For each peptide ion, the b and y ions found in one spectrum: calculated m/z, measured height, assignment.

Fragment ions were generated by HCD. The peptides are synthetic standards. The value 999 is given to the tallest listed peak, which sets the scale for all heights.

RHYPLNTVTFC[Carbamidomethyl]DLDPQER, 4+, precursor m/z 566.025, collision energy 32
175.119 60 y1
229.119 64 b3^2+
265.140 247 y4^2+
277.645 16 b4^2+
294.167 56 b2
304.162 29 y2
322.654 11 y5^2+
334.187 20 b5^2+
361.530 7 b9^3+
391.209 67 b6^2+
432.220 70 y3
441.733 184 b7^2+
457.231 167 b3
491.267 74 b8^2+
529.273 999 y4
541.791 171 b9^2+
615.325 24 b10^2+
644.300 208 y5
667.367 45 b5
695.340 16 b11^2+
752.854 121 b12^2+
757.384 57 y6
781.410 52 b6
872.411 81 y7
882.458 56 b7
981.526 75 b8
1032.442 25 y8
1082.574 41 b9
1179.510 4 y9
1229.643 14 b10

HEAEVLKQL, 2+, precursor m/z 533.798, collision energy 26
132.102 24 y1
260.160 536 y2
267.109 531 b2
338.146 74 b3
388.255 260 y3
404.222 31 b7^2+
467.188 204 b4
468.251 933 b8^2+
501.340 87 y4
566.257 519 b5
600.408 49 y5
679.341 999 b6
729.451 39 y6
800.488 341 y7
807.436 942 b7
929.530 182 y8
935.495 17 b8

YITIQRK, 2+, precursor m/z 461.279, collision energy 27
147.113 14 y1
272.682 7 y4^2+
277.155 270 b2
303.214 23 y2
323.206 298 y5^2+
378.202 64 b3
379.748 163 y6^2+
388.227 11 b6^2+
431.272 118 y3
491.286 2 b4
544.357 134 y4
619.345 1 b5
645.404 999 y5
758.488 52 y6
775.446 10 b6

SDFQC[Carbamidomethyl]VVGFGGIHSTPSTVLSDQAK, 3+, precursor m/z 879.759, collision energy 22
147.113 19 y1
350.135 80 b3
478.193 167 b4
523.280 101 y10^2+
548.267 29 y5
638.224 166 b5
661.352 31 y6
685.849 36 y13^2+
737.292 171 b6
770.902 45 y15^2+
796.862 110 b15^2+
799.413 362 y16^2+
836.361 209 b7
872.947 130 y17^2+
901.458 999 y18^2+
950.992 796 y19^2+
1000.526 432 y20^2+
1040.451 76 b9
1045.552 186 y10
1080.541 682 y21^2+
1144.571 108 y22^2+

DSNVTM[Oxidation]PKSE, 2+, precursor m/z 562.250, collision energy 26
148.060 81 y1
203.066 77 b2
235.092 103 y2
317.109 301 b3
363.187 29 y3
416.178 245 b4
460.240 627 y4
461.221 108 y8^2+
488.724 28 b9^2+
504.737 49 y9^2+
517.225 80 b5
607.276 195 y5
664.261 147 b6
708.323 999 y6
807.392 148 y7
889.408 17 b8
921.435 138 y8
976.440 30 b9
1008.467 27 y9

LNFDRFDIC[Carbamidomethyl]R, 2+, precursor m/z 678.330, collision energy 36
175.119 481 y1
228.134 314 b2
335.150 115 y2
375.203 20 b3
433.719 647 y6^2+
448.234 875 y3
490.230 19 b4
491.232 25 y7^2+
563.261 178 y4
564.766 92 y8^2+
621.788 85 y9^2+
646.331 71 b5
710.329 325 y5
793.399 22 b6
908.426 999 b7
1021.510 149 b8
1181.541 77 b9

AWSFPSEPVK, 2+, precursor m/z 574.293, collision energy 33
147.113 192 y1
246.181 22 y2
258.124 598 b2
328.684 136 y6^2+
343.234 552 y3
345.156 137 b3
472.277 34 y4
492.224 13 b4
559.309 63 y5
656.361 999 y6
803.430 261 y7
890.462 959 y8

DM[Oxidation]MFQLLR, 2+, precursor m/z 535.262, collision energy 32
175.119 180 y1
263.070 585 b2
288.203 116 y2
338.711 8 y5^2+
394.110 140 b3
401.287 160 y3
404.231 11 y6^2+
477.749 9 y7^2+
529.346 343 y4
541.179 13 b4
669.237 6 b5
676.414 714 y5
782.321 13 b6
807.455 999 y6

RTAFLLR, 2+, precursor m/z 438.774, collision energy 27
175.119 999 y1
258.156 33 b2
288.203 28 y2
295.176 35 b5^2+
329.193 45 b3
351.719 31 b6^2+
401.287 30 y3
476.262 206 b4
548.355 58 y4
589.346 640 b5
619.393 201 y5
702.430 882 b6
720.440 542 y6

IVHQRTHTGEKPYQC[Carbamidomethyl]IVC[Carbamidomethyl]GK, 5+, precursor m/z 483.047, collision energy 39
147.113 304 y1
204.134 589 y2
213.160 81 b2
350.219 87 b3
364.165 999 y3
387.204 45 b10^3+
436.746 58 b7^2+
463.233 622 y4
478.277 44 b4
516.607 37 b13^3+
559.294 59 b14^3+
576.317 102 y5
580.302 289 b10^2+
644.349 86 b11^2+
645.317 31 y16^3+
736.348 80 y6
864.407 35 y7
872.485 41 b7
1159.597 42 b10

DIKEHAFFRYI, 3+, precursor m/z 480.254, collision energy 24
132.102 31 y1
229.118 92 b2
295.165 10 y2
312.161 291 b5^2+
347.680 211 b6^2+
357.213 8 b3
373.205 51 y5^2+
408.724 54 y6^2+
421.214 60 b7^2+
451.266 35 y3
477.253 83 y7^2+
486.256 11 b4
541.775 128 y8^2+
572.799 13 b9^2+
598.335 333 y4
605.822 999 y9^2+
623.315 157 b5
654.330 14 b10^2+
662.364 29 y10^2+
694.352 38 b6
745.403 356 y5
816.440 136 y6
953.499 24 y7
1082.542 11 y8

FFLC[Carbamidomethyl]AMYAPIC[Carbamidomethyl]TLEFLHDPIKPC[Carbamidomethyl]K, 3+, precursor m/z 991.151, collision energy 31
147.113 24 y1
295.144 677 b2
307.143 115 y2
404.196 999 y3
408.228 132 b3
497.761 16 y8^2+
532.291 171 y4
568.259 35 b4
627.837 10 y10^2+
639.296 55 b5
742.428 456 y6
770.336 27 b6
799.424 11 y13^2+
857.455 99 y7
879.439 72 y14^2+
933.400 8 b7
984.508 434 y16^2+
994.514 130 y8
1004.437 12 b8
1020.026 217 y17^2+
1101.558 136 y18^2+
1107.598 72 y9
1167.078 76 y19^2+
1202.597 68 y20^2+
1254.666 80 y10
1282.612 54 y21^2+
1339.154 11 y22^2+
1383.709 79 y11
1496.793 48 y12
1597.841 44 y13
1757.871 51 y14
1968.008 73 y16

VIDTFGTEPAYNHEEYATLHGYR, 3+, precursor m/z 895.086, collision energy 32
175.119 154 y1
213.160 369 b2
328.187 236 b3
338.182 34 y2
395.204 233 y3
429.234 122 b4
532.263 240 y4
555.272 75 y9^2+
645.347 105 y5
688.323 114 y11^2+
745.345 87 y12^2+
746.394 238 y6
817.432 177 y7
826.876 106 y13^2+
862.395 82 y14^2+
910.921 999 y15^2+
975.442 71 y16^2+
980.495 201 y8
1025.966 81 y17^2+
1054.477 402 y18^2+
1109.537 274 y9
1128.011 155 y19^2+
1178.535 123 y20^2+
1236.049 179 y21^2+
1375.639 207 y11
1489.682 152 y12
1652.745 78 y13
1723.782 34 y14
1820.835 126 y15

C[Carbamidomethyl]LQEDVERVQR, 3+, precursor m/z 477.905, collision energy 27
175.119 20 y1
274.122 89 b2
279.677 14 y4^2+
303.178 5 y2
344.198 14 y5^2+
393.733 116 y6^2+
402.181 22 b3
402.246 8 y3
451.246 92 y7^2+
515.767 282 y8^2+
531.223 3 b4
558.347 6 y4
565.269 1 b9^2+
579.797 999 y9^2+
636.339 171 y10^2+
646.250 5 b5
786.458 1 y6